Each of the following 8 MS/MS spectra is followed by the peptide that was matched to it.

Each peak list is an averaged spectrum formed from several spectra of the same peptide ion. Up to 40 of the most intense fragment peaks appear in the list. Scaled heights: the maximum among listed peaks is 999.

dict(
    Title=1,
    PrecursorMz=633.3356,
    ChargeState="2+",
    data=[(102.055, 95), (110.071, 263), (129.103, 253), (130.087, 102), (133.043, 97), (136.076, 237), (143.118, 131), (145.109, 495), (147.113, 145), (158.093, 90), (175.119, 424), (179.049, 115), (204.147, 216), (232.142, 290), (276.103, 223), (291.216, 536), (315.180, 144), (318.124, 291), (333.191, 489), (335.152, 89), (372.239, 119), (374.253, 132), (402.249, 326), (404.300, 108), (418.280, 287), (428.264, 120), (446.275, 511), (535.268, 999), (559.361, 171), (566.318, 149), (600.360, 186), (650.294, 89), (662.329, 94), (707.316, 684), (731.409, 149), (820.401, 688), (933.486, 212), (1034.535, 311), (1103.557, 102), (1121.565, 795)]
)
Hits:
#1 [+144.1021]-STIIGDSIC[+57.0215]R [very strong]
Molecular formula: C49[13C]3H92N15[15N]O18S
Annotated peaks: immonium C(cam) (133.043); whole tag (145.109); y1-NH3 (158.093); y1 (175.119); a1 (204.147); b1 (232.142); b2-H2O (315.180); y2-NH3 (318.124); b2 (333.191); y2 (335.152); a3 (418.280); b3-H2O (428.264); b3 (446.275); y4 (535.268); b4 (559.361); y5 (650.294); y6 (707.316); b6 (731.409); y7 (820.401); y8 (933.486); y9 (1034.535)

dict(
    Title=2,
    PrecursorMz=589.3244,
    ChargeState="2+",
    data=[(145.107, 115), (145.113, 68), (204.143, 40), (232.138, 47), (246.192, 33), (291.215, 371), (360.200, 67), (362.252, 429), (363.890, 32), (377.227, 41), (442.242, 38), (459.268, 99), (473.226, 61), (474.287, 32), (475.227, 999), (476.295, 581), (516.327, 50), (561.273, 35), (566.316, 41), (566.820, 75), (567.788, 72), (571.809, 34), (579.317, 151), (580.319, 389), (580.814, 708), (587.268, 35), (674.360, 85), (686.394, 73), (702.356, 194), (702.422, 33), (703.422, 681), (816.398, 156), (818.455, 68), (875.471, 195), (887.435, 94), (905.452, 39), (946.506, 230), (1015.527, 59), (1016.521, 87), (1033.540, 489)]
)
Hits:
#1 [+144.1021]-SAGDNINAK[+144.1021] [very strong]
Molecular formula: C43[13C]6H84N14[15N]2O17
Annotated peaks: whole tag (145.107); y1 (291.215); b3 (360.200); y2 (362.252); y3-NH3 (459.268); b4 (475.227); y3 (476.295); parent-H2O++ (580.319); parent-NH3++ (580.814); a6 (674.360); y5-NH3 (686.394); b6 (702.356); y5 (703.422); b7 (816.398); y6 (818.455); y7 (875.471); b8 (887.435); y8 (946.506)

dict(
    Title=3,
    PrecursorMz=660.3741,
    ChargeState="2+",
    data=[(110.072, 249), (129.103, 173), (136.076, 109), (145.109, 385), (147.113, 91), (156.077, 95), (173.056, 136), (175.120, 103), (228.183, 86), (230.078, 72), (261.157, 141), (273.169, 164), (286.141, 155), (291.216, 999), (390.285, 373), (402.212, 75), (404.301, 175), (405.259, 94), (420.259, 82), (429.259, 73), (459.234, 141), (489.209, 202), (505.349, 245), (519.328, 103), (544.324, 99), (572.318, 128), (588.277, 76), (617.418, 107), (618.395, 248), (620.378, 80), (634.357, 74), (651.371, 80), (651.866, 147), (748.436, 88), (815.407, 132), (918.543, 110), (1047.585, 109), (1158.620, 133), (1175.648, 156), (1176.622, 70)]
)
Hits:
#1 [+144.1021]-QEGIQDTLK[+144.1021] [very strong]
Molecular formula: C51[13C]6H98N14[15N]2O19
Annotated peaks: whole tag (145.109); b1 (273.169); y1 (291.216); b2 (402.212); y2 (404.301); b3 (459.234); y3 (505.349); a4 (544.324); b4 (572.318); y4 (620.378); parent-H2O++ (651.371); parent-NH3++ (651.866); y5 (748.436); b6 (815.407); y7 (918.543); y8 (1047.585)

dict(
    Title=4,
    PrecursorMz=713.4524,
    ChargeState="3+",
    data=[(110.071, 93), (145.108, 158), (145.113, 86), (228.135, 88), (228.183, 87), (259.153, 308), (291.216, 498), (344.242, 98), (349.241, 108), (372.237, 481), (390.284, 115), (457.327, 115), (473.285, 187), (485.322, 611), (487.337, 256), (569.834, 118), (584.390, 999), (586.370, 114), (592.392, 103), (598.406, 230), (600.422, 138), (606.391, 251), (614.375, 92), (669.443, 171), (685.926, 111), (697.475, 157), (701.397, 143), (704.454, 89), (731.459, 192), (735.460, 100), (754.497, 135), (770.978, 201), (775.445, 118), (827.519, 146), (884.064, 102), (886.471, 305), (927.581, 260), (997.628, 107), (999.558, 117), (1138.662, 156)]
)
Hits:
#1 [+144.1021]-NILIAVGNK[+144.1021]PVFPPVK[+144.1021] [very strong]
Molecular formula: C94[13C]9H172N23[15N]3O22 | Species: Plasmodium falciparum
Annotated peaks: whole tag (145.108); internal AVG (228.135); b1 (259.153); y1 (291.216); a2 (344.242); b2 (372.237); y2 (390.284); a3 (457.327); b3 (485.322); y3 (487.337); y4 (584.390); b4 (598.406); b9++ (606.391); b5 (669.443); y10++ (685.926); b11++ (704.454); y5 (731.459); y11++ (735.460); y12++ (770.978); y13++ (827.519); y14++ (884.064); y7 (927.581)

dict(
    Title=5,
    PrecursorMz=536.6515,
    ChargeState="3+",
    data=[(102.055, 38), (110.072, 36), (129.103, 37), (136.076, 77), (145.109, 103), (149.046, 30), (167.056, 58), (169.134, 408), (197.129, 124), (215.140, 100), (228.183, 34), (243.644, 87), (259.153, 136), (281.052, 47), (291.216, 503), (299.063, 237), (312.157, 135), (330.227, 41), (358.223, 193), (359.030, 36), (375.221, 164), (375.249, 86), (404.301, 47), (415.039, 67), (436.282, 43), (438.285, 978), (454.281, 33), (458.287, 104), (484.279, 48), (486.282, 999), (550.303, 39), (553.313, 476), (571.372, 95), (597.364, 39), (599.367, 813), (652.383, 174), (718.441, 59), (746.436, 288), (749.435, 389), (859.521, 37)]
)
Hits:
#1 [+144.1021]-NVQIFLPVDFK[+144.1021] [very strong]
Molecular formula: C72[13C]6H122N16[15N]2O18 | Species: Plasmodium falciparum
Annotated peaks: whole tag (145.109); internal PV-CO (169.134); internal PV (197.129); b1 (259.153); y1 (291.216); internal PVD (312.157); a2 (330.227); b2 (358.223); y5++ (375.221); y2 (438.285); a3 (458.287); b3 (486.282); y3 (553.313); a4 (571.372); b4 (599.367); y4 (652.383); a5 (718.441); b5 (746.436); y5 (749.435); b6 (859.521)

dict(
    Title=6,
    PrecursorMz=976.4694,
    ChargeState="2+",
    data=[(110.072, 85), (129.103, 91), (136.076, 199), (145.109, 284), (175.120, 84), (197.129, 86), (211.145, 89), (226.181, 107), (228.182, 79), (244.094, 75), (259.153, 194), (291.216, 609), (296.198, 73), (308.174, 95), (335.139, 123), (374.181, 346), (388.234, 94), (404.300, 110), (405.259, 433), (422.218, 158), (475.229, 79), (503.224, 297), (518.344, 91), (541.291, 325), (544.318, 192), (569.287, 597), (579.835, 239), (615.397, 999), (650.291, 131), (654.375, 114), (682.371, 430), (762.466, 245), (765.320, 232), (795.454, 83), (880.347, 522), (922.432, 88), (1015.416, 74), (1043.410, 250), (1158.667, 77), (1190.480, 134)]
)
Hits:
#1 [+144.1021]-NDEFDDYFFPLNK[+144.1021] [very strong]
Molecular formula: C86[13C]6H126N18[15N]2O27
Annotated peaks: immonium Y (136.076); whole tag (145.109); internal PL (211.145); b1 (259.153); y1 (291.216); b2 (374.181); y2-NH3 (388.234); y2 (405.259); a3 (475.229); b3 (503.224); y3 (518.344); y4 (615.397); b4 (650.291); y5 (762.466); b5 (765.320); b6 (880.347); a7 (1015.416); b7 (1043.410); b8 (1190.480)

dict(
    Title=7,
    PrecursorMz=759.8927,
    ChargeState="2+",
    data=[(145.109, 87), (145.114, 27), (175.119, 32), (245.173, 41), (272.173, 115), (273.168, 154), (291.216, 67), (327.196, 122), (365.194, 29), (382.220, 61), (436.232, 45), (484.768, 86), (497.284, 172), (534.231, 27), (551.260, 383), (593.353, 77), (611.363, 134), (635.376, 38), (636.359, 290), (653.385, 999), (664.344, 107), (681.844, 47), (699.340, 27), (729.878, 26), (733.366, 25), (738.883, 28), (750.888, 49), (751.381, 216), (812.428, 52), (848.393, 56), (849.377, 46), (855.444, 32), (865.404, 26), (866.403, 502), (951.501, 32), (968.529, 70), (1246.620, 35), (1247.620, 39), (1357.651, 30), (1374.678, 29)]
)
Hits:
#1 [+144.1021]-QYDISDPQRPR [very strong]
Molecular formula: C62[13C]3H103N20[15N]O21
Annotated peaks: whole tag (145.109); y1 (175.119); a1 (245.173); y2 (272.173); b1 (273.168); y5++ (327.196); internal PQR (382.220); b2 (436.232); y8++ (484.768); b3-NH3 (534.231); b3 (551.260); y5-NH3 (636.359); y5 (653.385); b4 (664.344); b5-H2O (733.366); parent-H2O++ (750.888); b5 (751.381); b6-H2O (848.393); b6-NH3 (849.377); y7 (855.444); b6 (866.403); y8-NH3 (951.501); y8 (968.529); y10 (1246.620); b9 (1247.620)

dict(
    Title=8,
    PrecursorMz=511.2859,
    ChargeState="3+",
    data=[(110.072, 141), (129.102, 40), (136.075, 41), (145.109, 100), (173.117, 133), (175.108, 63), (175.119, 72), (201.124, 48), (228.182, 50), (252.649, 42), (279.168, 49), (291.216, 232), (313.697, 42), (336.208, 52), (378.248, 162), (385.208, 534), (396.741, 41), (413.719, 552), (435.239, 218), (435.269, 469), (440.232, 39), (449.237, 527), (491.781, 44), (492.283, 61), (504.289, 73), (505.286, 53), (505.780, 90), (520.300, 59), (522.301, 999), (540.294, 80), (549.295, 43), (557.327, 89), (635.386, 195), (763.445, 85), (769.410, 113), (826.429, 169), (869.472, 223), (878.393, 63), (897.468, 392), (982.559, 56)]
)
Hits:
#1 [+144.1021]-RAQGPDGALSGSK[+144.1021] [very strong]
Molecular formula: C58[13C]6H110N20[15N]2O21
Annotated peaks: whole tag (145.109); internal LS (201.124); y4-H2O++ (252.649); b4++ (279.168); y1 (291.216); y2 (378.248); b6++ (385.208); b7++ (413.719); y3 (435.269); b8-H2O++ (440.232); b8++ (449.237); y4-H2O (504.289); parent-H2O+++ (505.286); b9++ (505.780); y4 (522.301); b10++ (549.295); b4 (557.327); y5 (635.386); y7 (763.445); b6 (769.410); b7 (826.429); a8 (869.472); b8 (897.468)

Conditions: The sample comes from Plasmodium falciparum. Fragmentation | HCD.